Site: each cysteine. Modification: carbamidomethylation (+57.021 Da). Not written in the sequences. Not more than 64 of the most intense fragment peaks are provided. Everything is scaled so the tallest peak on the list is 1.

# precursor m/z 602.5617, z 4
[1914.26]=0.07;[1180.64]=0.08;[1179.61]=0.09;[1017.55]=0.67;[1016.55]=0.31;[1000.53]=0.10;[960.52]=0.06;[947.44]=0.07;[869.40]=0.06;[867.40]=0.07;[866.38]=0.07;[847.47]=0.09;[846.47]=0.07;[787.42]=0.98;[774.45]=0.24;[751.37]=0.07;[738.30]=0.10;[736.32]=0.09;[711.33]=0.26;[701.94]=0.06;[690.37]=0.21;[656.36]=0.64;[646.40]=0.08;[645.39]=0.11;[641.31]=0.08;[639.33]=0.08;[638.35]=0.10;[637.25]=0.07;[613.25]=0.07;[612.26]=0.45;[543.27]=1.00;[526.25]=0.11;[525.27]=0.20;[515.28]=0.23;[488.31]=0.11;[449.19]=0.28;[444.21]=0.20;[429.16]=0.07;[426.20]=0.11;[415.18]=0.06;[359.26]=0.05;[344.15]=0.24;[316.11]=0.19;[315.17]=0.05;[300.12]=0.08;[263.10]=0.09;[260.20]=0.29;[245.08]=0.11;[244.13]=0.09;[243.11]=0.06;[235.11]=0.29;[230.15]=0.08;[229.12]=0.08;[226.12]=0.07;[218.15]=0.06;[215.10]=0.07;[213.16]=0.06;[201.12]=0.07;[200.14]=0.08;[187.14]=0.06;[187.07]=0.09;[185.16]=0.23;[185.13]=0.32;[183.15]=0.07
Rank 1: KADEVIVDDDKYTKPSDEVLK
Assignment confidence: high
Mods: none; Molecular formula: C105H171N25O39; Mass error: +0.5 ppm; Share of listed intensity explained: 60%; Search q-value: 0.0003; Protein match: Peptide methionine sulfoxide reductase MsrA/MsrB (msrAB, O25011); Protein's organism: Helicobacter pylori; Precursor neutral mass: 2406.218 Da; Order not shown by the fragments: K1-A2, V7-K11, T13-K14, S16-D17, L20-K21
Peak identities:
ion	m/z
y2	260.20
y3	359.26
y4	488.31
y6	690.37
y7	787.42
y9	1016.55
y10	1179.61
b2	200.14
b3	315.17
b4	444.21
b5	543.27
b6	656.36
b4-H2O	426.20
b5-H2O	525.27
b5-NH3	526.25
b6-H2O	638.35
b6-NH3	639.33
a5	515.28
int VI-CO	185.16
int AD	187.07
int EV-CO	201.12
int VI	213.16
int VD	215.10
int EV	229.12
int TK	230.15
int DK	244.13
int DE	245.08
int PSD	300.12
int ADE	316.11
int DEV	344.15
int ADEV	415.18
int PSDE	429.16
int PSDEVL	641.31

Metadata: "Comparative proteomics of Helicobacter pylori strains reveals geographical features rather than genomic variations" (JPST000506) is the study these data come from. Sample conditions: organism: Helicobacter pylori. Digestion was done with trypsin.